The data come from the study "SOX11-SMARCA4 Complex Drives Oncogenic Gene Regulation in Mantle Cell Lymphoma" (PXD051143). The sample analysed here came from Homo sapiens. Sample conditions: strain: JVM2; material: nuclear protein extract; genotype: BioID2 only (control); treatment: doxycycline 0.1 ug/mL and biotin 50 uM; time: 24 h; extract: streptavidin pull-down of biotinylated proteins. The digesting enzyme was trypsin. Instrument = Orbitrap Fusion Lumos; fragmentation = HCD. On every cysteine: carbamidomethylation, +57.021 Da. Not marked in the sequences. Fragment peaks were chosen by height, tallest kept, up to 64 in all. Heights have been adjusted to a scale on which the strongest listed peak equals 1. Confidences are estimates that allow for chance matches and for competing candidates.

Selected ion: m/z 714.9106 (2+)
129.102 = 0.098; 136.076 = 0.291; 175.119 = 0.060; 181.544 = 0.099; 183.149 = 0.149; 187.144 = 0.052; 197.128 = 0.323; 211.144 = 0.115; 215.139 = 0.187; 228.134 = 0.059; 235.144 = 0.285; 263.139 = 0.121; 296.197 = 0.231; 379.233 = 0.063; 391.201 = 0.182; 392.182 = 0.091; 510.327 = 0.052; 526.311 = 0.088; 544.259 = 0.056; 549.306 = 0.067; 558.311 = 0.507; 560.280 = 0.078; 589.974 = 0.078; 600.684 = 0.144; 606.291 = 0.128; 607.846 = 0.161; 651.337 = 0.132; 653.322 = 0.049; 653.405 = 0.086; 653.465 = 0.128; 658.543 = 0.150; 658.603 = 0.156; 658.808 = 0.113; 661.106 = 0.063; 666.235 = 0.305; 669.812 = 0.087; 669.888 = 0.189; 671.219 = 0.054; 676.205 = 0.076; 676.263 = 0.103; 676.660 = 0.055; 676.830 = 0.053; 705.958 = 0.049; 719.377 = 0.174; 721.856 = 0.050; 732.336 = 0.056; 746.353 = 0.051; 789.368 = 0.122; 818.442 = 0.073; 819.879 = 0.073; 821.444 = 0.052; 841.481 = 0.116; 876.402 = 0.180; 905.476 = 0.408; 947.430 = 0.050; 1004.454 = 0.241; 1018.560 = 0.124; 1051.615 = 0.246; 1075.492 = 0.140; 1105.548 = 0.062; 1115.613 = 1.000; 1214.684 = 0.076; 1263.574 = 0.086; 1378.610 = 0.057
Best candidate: ITVPLSVISQPM[Oxidation]K
Chance of being right: 99%
Other possibilities: none close
Elemental formula: C64H113N15O19S
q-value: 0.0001
From protein: Nuclear factor related to kappa-B-binding protein (NFRKB, Q6P4R8)
Protein positions: 1184-1196
Taxon: Homo sapiens
Neutral mass: 1427.807 Da
Matched peaks:
m/z 129.102: y1-H2O
m/z 183.149: PL-CO internal
m/z 187.144: a2
m/z 197.128: b2-H2O
m/z 211.144: PL internal
m/z 215.139: b2
m/z 296.197: b3-H2O
m/z 391.201: y3
m/z 510.327: PLSVI internal
m/z 526.311: y10-CH4SO^2
m/z 549.306: y10-H2O^2
m/z 558.311: y10^2
m/z 606.291: y5
m/z 607.846: y11^2
m/z 719.377: y6
m/z 818.442: y7
m/z 841.481: y8-CH4SO
m/z 905.476: y8
m/z 1018.560: y9
m/z 1051.615: y10-CH4SO
m/z 1115.613: y10
m/z 1214.684: y11